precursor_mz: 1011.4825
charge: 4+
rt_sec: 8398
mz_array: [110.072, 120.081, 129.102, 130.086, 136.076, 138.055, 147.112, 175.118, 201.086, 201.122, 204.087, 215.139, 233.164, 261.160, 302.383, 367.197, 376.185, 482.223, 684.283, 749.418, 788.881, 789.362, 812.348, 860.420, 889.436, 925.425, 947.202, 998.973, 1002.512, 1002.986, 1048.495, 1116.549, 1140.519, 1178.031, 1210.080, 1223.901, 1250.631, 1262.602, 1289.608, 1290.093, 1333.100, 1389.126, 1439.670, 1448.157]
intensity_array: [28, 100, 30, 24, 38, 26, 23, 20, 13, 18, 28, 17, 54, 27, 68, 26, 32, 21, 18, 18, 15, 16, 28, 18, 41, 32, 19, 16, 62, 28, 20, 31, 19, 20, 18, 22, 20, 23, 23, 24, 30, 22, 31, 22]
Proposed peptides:
- LFDANKAELFTQSC[Carbamidomethyl]ADLDKWLHGLESQIQSDDYGK, probability 0.99
PTMs: carbamidomethylation on C14
Chemical formula: C178H268N46O60S
Cleavages seen: 16 of 34
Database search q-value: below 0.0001
Neutral mass: 4041.901 Da
Peak labels:
ion	m/z
immonium F	120.081
b9	1002.512
a2	233.164
b8	889.436
immonium Y	136.076
y8	925.425
b3	376.185
y13	1439.670
y19++	1116.549
y1-H2O	129.102
y23++	1333.100
immonium H	110.072
y7	812.348
b2	261.160
y3	367.197
y22++ iso1	1290.093
y1-NH3	130.086
y22++	1289.608
y1	147.112
y4	482.223
b11	1250.631
y10	1140.519
y6	684.283
int(AE)	201.086

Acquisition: Species in the dataset: Mus musculus and Rattus norvegicus. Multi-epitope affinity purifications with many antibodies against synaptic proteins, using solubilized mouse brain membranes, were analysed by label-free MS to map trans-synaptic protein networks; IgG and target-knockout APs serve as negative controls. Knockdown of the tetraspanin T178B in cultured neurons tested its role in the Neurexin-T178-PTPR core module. Brain or neuron membrane fractions solubilized in CL-91, affinity-purified, run briefly on SDS-PAGE, lanes cut in two sections, in-gel trypsin digest; nanoLC C18, acetic acid/acetonitrile gradient, Orbitrap Elite (CID top10) or Q Exactive HF-X (HCD top25), positive mode. Conditions of this sample: material: brain membrane fraction; treatment: none (input membranes); method: Q Exactive HF-X, HCD top25. The proteins had been digested by trypsin. Fragmentation | HCD.